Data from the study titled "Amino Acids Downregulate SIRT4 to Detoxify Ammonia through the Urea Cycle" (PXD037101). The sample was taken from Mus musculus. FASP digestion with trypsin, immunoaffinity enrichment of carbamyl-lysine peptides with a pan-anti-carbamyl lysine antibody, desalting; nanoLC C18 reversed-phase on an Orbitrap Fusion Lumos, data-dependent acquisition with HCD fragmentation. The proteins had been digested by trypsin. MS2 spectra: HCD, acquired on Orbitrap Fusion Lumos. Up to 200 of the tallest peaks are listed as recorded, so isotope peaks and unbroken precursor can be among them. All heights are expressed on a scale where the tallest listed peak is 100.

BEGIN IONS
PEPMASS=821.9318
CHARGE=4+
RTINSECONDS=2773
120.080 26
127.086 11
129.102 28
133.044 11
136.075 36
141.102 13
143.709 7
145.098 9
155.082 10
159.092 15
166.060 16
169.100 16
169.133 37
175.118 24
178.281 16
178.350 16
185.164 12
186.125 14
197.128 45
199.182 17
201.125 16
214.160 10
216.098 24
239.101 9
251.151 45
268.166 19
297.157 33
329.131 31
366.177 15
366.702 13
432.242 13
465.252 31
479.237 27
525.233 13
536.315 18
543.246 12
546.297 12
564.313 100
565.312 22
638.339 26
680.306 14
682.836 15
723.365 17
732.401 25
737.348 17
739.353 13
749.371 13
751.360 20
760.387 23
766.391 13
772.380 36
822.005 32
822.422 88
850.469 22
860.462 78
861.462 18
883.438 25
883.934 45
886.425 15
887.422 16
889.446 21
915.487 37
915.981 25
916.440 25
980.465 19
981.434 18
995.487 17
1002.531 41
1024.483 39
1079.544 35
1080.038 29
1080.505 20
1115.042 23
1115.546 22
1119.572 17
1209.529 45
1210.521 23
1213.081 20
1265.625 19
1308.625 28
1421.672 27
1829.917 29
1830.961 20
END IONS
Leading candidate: HLDVVPAQPVAPAC[Carbamidomethyl]PVLVLVGQHDSPEFHR
How sure: 90%
Competing matches: none
Modifications: carbamidomethylation on C14
Theoretical neutral mass: 3283.6924 Da
Mass error: +1.7 ppm
From protein: Kynurenine formamidase (Afmid, Q8K4H1)
Precursor neutral mass: 3283.698 Da
Fragment assignments: 564.313 -> b(5) | 860.462 -> b(8) | 1209.529 -> y(10) | 251.151 -> b(2) | 915.487 -> y(16)(2+) | 772.380 -> y(6) | 1079.544 -> y(19)(2+) | 297.157 -> int(PAQ) | 465.252 -> b(4) | 1080.038 -> y(19)(2+) M+1 | 1308.625 -> y(11) | 1421.672 -> y(12) | 120.080 -> imm F | 732.401 -> b(7) | 175.118 -> y(1) | 1115.042 -> y(20)(2+) | 1115.546 -> y(20)(2+) M+1 | 565.312 -> b(5) M+1 | 268.166 -> int(VPA) | 861.462 -> b(8) M+1 | 536.315 -> a(5) | 995.487 -> y(17)(2+) | 366.177 -> b(3) | 366.702 -> b(7)(2+) | 546.297 -> b(5)-H2O | 133.044 -> imm C(cam)